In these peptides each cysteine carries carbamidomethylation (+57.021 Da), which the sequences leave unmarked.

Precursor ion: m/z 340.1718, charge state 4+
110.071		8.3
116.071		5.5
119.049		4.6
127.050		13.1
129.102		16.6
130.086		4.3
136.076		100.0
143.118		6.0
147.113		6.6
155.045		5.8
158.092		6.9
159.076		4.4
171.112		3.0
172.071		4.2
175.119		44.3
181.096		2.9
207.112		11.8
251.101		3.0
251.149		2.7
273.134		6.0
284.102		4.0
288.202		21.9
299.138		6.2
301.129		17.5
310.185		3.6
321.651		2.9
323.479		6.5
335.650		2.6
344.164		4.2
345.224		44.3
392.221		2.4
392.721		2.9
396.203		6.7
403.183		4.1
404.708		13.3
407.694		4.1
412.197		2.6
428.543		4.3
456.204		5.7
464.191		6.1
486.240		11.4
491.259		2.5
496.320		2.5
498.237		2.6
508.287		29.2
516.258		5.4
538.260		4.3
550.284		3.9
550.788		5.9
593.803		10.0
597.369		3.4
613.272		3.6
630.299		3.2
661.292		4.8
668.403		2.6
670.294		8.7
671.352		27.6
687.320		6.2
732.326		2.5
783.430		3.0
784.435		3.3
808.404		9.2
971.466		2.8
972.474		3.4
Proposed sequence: GNSKYHYYGIR (leaning, 70%); else GNSKYHYYGLR (doubtful, 25%)
These differ only by I and L, which have the same mass.
Precursor neutral mass: 1356.658 Da
Peaks accounted for (first sequence):
110.071	imm H
136.076	imm Y
143.118	internal-GI-CO
155.045	b2-NH3+
158.092	y1-NH3+
171.112	internal-GI
172.071	b2+
175.119	y1+
273.134	internal-YH-CO
288.202	y2+
301.129	internal-YH
335.650	b6-NH3++
344.164	b6++
345.224	y3+
396.203	y9+++
404.708	y6++
464.191	internal-YHY
486.240	y7++
491.259	y4-NH3+
508.287	y4+
516.258	internal-SKYH
550.284	y8++
593.803	y9++
670.294	b6-NH3+
671.352	y5+
687.320	b6+
808.404	y6+
971.466	y7+
972.474	y7+ M+1

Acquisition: The sample under study is from Homo sapiens. Proteins were cut into peptides with trypsin. The technique used to fragment the peptides was HCD.